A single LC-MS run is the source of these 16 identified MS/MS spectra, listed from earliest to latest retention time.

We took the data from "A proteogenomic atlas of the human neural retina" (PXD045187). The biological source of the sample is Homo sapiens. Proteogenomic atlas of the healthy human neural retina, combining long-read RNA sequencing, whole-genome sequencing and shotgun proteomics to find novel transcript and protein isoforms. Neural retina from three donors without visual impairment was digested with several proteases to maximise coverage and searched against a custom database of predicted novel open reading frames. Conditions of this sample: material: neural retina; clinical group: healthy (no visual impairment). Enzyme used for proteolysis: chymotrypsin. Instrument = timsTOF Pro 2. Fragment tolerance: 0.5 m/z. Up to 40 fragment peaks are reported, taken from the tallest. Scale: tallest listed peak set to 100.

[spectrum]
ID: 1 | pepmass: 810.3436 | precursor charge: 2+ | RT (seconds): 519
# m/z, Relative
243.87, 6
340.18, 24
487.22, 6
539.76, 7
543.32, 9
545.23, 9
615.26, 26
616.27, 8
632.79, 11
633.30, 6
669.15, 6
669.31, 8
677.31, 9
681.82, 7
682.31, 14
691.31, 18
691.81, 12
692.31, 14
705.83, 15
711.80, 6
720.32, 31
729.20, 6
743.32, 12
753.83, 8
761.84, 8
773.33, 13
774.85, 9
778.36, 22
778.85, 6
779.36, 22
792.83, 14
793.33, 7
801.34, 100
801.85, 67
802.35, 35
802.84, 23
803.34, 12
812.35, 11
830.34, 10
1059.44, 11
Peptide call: QM(+15.99)GSNKGASQAGM(+15.99)TGY (probable)
Precursor mass error: +0.7 ppm | Intensity explained: 37%
Marked peaks: 340.18 y3, 487.22 y4, 615.26 y6, 616.27 y6 isotope, 691.31 a7 or b14++, 743.32 y7, 773.33 b8-NH3, 801.34 precursor-H2O++, 812.35 y8-H2O, 830.34 y8, 1059.44 b11-NH3

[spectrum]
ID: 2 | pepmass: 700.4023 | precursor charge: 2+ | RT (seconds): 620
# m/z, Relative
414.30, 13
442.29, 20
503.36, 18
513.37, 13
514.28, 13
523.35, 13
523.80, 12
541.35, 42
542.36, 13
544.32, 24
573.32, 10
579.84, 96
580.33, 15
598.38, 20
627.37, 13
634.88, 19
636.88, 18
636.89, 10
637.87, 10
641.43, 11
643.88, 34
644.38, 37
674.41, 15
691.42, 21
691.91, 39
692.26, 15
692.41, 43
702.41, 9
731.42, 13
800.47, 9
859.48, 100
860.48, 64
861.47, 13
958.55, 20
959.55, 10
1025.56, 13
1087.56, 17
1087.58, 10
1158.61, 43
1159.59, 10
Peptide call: KIAEVGAGGNKSRL (confident)
Precursor mass error: -3.0 ppm | Intensity explained: 68%
Marked peaks: 414.30 a4, 442.29 b4, 503.36 y4, 513.37 a5, 523.35 b5-H2O, 541.35 b5, 542.36 b5 isotope, 544.32 y11++, 579.84 y12++, 580.33 b6-H2O, 598.38 b6, 634.88 b13++, 641.43 a7, 674.41 y6, 691.42 precursor-H2O++, 731.42 y7, 859.48 y9, 860.48 y9 isotope, 958.55 y10, 959.55 y10 isotope, 1025.56 b11, 1087.56 y11, 1158.61 y12, 1159.59 y12 isotope

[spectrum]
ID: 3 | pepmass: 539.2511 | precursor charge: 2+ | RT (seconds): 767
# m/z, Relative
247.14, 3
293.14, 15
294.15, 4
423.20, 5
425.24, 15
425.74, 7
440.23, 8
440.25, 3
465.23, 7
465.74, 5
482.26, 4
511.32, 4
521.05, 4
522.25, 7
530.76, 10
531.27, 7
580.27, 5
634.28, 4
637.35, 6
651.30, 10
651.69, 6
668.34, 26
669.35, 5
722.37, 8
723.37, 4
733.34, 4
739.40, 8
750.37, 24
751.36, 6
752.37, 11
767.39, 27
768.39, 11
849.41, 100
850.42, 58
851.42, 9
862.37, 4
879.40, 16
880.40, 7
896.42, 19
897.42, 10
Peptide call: NNPDRAVEY (confident)
Precursor mass error: -1.0 ppm | Intensity explained: 78%
Marked peaks: 293.14 y2-H2O, 423.20 b4-H2O, 425.24 y7++, 482.26 y8++, 580.27 b5-NH3, 637.35 y5, 651.30 b6-NH3, 668.34 b6, 669.35 b6 isotope, 739.40 a7, 750.37 b7-NH3, 751.36 b7-NH3 isotope, 752.37 y6, 767.39 b7, 768.39 b7 isotope, 849.41 y7, 850.42 y7 isotope, 879.40 b8-NH3, 880.40 b8-NH3 isotope, 896.42 b8, 897.42 b8 isotope

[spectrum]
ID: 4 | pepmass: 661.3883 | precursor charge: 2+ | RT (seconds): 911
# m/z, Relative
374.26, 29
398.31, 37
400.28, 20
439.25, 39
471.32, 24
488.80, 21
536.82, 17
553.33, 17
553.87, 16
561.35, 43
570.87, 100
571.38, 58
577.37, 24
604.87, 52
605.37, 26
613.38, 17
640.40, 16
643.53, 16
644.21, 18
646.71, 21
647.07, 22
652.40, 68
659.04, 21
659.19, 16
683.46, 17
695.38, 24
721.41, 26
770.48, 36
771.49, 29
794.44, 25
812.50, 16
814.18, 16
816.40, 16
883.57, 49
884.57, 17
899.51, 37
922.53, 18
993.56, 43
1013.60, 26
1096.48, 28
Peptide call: ISKAKELIEKY (confident)
Precursor mass error: -2.5 ppm | Intensity explained: 45%
Marked peaks: 400.28 b4, 439.25 y3, 561.35 y9++, 570.87 b10++, 604.87 y10++, 640.40 b6-NH3, 652.40 precursor-H2O++, 770.48 b7, 794.44 y6, 883.57 b8, 884.57 b8 isotope, 922.53 y7, 993.56 y8

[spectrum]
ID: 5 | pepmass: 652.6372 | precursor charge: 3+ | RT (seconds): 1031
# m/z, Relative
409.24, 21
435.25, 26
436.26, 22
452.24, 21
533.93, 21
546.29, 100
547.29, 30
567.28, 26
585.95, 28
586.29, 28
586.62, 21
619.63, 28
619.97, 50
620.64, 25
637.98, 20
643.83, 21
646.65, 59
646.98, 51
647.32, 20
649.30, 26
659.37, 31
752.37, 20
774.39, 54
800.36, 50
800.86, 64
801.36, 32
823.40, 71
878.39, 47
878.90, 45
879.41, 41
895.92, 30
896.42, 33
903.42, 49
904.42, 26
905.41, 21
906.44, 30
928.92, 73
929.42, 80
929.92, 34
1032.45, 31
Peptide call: VTGVHEEATEEDIHDKF (confident)
Precursor mass error: -0.6 ppm | Intensity explained: 58%
Marked peaks: 409.24 y3, 452.24 y7++, 533.93 y13+++, 546.29 y4, 547.29 y4 isotope, 567.28 y9++ or y14+++, 586.29 y15+++, 619.97 y16+++, 646.65 precursor-H2O+++, 649.30 b12++, 659.37 y5, 752.37 b7, 774.39 y6, 800.36 y13++, 823.40 b8, 878.39 y15++, 895.92 b16++, 903.42 y7, 904.42 y7 isotope, 929.42 y16++, 1032.45 y8

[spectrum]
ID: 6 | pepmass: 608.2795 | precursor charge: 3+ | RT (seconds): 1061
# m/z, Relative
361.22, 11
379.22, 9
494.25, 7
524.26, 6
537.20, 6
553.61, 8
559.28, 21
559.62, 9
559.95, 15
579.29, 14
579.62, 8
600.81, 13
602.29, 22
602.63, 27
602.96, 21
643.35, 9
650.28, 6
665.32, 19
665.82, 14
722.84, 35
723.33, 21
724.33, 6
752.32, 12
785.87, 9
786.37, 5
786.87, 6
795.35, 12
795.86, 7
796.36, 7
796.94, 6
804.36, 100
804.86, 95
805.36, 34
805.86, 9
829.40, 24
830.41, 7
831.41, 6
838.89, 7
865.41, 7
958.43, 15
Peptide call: SKYDEELEGERPHSF (confident)
Precursor mass error: -0.2 ppm | Intensity explained: 48%
Marked peaks: 361.22 b3-H2O, 379.22 b3, 494.25 b4, 579.29 y14+++, 600.81 y10++, 602.63 precursor-H2O+++, 643.35 y5, 665.32 y11++, 722.84 y12++, 752.32 b6, 785.87 b13++, 795.35 y13-H2O++, 804.36 y13++, 829.40 y7 or b14++, 865.41 b7, 958.43 y8

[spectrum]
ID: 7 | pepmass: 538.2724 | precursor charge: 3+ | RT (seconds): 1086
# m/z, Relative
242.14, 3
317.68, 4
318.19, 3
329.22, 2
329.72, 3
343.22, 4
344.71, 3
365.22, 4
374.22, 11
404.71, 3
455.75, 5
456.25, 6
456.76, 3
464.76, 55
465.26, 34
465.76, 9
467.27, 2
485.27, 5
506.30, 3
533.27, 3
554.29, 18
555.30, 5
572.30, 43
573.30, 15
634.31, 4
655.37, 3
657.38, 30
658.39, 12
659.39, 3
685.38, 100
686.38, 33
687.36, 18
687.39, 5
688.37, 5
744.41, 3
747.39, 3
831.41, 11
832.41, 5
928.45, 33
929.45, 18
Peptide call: SRPGSSIPGSPGHTIY (probable)
Precursor mass error: -3.2 ppm | Intensity explained: 68%
Marked peaks: 343.22 b7++, 464.76 y9++, 467.27 b5-H2O, 485.27 b5, 533.27 y4, 554.29 b6-H2O, 572.30 b6, 573.30 b6 isotope, 657.38 a7, 685.38 b7 or y14++, 687.36 y6, 831.41 y8, 832.41 y8 isotope, 928.45 y9, 929.45 y9 isotope

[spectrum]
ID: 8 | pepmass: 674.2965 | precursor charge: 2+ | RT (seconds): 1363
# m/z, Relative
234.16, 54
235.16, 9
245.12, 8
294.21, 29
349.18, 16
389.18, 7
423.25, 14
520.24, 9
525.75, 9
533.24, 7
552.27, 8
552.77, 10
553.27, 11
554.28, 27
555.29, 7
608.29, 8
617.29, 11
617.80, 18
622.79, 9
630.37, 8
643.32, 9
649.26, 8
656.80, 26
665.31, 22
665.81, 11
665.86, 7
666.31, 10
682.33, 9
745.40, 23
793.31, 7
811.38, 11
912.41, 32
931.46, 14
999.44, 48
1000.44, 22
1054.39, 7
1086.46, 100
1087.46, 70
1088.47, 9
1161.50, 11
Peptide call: NFSSTEQMEKF (confident)
Precursor mass error: -2.1 ppm | Intensity explained: 68%
Marked peaks: 234.16 a2, 245.12 b2-NH3, 294.21 y2, 349.18 b3, 423.25 y3, 520.24 b5-NH3, 554.28 y4, 555.29 y4 isotope, 608.29 y10-H2O++, 617.29 y10++, 649.26 b6-NH3, 682.33 y5, 793.31 y6-H2O, 811.38 y6, 912.41 y7, 999.44 y8, 1000.44 y8 isotope, 1054.39 b9, 1086.46 y9, 1087.46 y9 isotope

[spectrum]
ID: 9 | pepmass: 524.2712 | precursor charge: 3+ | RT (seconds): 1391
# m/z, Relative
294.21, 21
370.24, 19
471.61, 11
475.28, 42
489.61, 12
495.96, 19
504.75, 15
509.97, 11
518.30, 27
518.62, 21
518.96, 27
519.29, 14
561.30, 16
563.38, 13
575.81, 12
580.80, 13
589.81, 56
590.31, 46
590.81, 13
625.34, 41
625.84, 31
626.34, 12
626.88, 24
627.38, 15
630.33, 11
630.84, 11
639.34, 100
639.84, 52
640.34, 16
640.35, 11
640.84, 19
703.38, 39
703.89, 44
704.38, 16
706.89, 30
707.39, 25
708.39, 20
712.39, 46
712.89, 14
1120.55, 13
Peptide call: SAC(+57.02)KRFEELGVKF (confident)
Precursor mass error: -3.5 ppm | Intensity explained: 34%
Marked peaks: 294.21 y2, 504.75 b8++, 518.30 precursor-H2O+++, 561.30 b9++, 563.38 y5, 580.80 b10-H2O++, 589.81 b10++, 630.33 b11-H2O++, 639.34 b11++, 703.38 b12++, 706.89 y11++

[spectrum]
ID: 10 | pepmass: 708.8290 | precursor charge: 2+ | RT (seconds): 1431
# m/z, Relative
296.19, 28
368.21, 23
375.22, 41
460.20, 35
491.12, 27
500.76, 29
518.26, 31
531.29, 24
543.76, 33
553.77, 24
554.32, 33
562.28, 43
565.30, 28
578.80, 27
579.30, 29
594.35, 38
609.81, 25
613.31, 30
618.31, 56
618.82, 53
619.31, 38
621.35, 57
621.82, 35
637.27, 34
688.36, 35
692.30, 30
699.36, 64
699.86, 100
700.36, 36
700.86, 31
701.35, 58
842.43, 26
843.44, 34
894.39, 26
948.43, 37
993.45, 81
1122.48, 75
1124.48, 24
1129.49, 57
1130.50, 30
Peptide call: SSLSM(+15.99)DEKVELY (confident)
Precursor mass error: -3.9 ppm | Intensity explained: 36%
Marked peaks: 375.22 b4, 565.30 y9++, 618.31 b11++, 621.82 y10++, 637.27 b6, 699.86 precursor-H2O++, 894.39 b8, 993.45 b9, 1122.48 b10, 1129.49 y9, 1130.50 y9 isotope

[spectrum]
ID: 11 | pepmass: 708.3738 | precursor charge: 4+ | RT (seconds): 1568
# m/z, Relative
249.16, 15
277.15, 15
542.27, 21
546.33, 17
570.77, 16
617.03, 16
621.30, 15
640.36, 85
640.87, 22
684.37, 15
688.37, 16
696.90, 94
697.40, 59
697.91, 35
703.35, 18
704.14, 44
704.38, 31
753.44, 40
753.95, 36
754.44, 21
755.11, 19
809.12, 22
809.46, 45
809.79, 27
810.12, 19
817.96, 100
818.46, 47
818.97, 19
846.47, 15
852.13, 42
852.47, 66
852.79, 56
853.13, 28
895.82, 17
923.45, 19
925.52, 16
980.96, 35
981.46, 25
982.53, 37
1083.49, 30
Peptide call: FEEYGKIDTIEIITDRQSGKKRGF (probable)
Precursor mass error: -0.0 ppm | Intensity explained: 45%
Marked peaks: 249.16 a2, 277.15 b2, 542.27 b9++, 640.36 y11++, 696.90 y12++, 704.14 precursor-H2O++++, 753.44 y13++, 809.46 y21+++, 817.96 y14++, 852.47 y22+++, 982.53 b8 or y17++, 1083.49 b9

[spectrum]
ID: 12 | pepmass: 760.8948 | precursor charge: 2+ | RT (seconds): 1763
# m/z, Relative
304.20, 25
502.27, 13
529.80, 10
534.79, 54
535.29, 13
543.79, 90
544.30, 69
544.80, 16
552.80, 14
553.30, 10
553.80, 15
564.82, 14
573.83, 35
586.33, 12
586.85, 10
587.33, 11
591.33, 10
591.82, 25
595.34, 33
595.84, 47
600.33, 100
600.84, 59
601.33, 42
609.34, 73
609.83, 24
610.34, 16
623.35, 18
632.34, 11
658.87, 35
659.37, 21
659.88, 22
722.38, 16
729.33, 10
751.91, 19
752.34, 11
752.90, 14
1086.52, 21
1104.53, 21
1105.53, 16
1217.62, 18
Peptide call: AAGAGVAHSPPSTLVW (probable)
Precursor mass error: -2.2 ppm | Intensity explained: 25%
Marked peaks: 304.20 y2, 502.27 b12++, 552.80 b13++, 609.34 b14++, 658.87 b15++, 722.38 b9, 751.91 precursor-H2O++, 1086.52 b13-H2O, 1104.53 b13, 1105.53 b13 isotope, 1217.62 b14

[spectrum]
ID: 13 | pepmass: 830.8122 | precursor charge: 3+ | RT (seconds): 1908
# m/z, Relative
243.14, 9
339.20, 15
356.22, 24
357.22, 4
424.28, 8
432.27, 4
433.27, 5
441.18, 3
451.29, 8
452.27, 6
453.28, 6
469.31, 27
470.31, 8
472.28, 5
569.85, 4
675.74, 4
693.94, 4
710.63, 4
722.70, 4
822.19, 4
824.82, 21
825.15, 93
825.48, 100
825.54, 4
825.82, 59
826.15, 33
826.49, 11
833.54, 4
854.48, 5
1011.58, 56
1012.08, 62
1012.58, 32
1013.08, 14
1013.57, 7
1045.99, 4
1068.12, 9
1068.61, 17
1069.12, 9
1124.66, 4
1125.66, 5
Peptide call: IEVIEKLLKDKSTLVAGSVVMAF (probable)
Precursor mass error: -1.2 ppm | Intensity explained: 30%
Marked peaks: 243.14 b2, 825.15 precursor-H2O+++, 825.48 b7, 833.54 y16++, 1124.66 y21++

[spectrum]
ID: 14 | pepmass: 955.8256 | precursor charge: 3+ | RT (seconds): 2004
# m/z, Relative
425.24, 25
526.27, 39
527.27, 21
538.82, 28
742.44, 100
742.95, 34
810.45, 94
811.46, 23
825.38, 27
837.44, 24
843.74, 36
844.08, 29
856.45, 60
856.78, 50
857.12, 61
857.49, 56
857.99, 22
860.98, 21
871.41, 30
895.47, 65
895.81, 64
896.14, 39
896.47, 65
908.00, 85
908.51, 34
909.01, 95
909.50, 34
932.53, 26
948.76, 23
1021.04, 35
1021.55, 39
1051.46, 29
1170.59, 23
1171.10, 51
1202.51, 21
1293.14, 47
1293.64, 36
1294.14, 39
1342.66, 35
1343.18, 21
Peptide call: NKTAPVQAPPAPVIVTETPEPAMTSGVY (probable)
Precursor mass error: -2.8 ppm | Intensity explained: 35%
Marked peaks: 425.24 y4, 526.27 y5, 742.44 b15++, 810.45 b8, 811.46 b8 isotope, 825.38 y8, 908.00 b18++, 1021.55 b20++, 1051.46 y10, 1171.10 b23++, 1293.14 b26++, 1342.66 b27++

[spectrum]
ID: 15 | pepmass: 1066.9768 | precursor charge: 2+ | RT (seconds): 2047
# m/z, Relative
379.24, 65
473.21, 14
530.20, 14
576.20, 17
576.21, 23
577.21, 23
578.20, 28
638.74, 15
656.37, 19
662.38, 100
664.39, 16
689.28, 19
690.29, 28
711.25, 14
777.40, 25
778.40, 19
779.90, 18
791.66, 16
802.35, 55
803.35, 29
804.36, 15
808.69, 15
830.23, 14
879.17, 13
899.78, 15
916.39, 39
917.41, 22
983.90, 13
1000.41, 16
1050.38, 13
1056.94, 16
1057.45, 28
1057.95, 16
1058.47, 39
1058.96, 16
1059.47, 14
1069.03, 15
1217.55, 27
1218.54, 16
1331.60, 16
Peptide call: SEDDEIINPEDVDPSVGRF (probable)
Precursor mass error: -7.3 ppm | Intensity explained: 51%
Marked peaks: 379.24 y3, 576.21 b5, 662.38 y6, 689.28 b6, 777.40 y7, 802.35 b7, 803.35 b7 isotope, 916.39 b8, 917.41 b8 isotope, 1058.47 precursor-H2O++, 1217.55 y11, 1218.54 y11 isotope, 1331.60 y12

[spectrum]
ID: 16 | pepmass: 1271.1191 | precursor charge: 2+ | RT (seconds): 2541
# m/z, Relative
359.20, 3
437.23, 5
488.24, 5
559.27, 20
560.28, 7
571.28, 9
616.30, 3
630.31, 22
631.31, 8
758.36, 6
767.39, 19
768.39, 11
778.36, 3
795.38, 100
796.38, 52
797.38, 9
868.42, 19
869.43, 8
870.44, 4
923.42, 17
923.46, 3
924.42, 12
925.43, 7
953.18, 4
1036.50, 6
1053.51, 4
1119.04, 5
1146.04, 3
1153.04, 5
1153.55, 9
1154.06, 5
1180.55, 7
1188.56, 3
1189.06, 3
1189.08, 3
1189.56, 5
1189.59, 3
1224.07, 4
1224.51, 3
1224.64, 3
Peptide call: MAPSPSPVTPAQNNLLQPNFEAAF (probable)
Precursor mass error: -5.2 ppm | Intensity explained: 58%
Marked peaks: 359.20 a4, 437.23 y4, 571.28 b6, 767.39 b8, 768.39 b8 isotope, 778.36 y7-NH3, 795.38 y7, 796.38 y7 isotope, 868.42 b9, 869.43 b9 isotope, 923.42 y8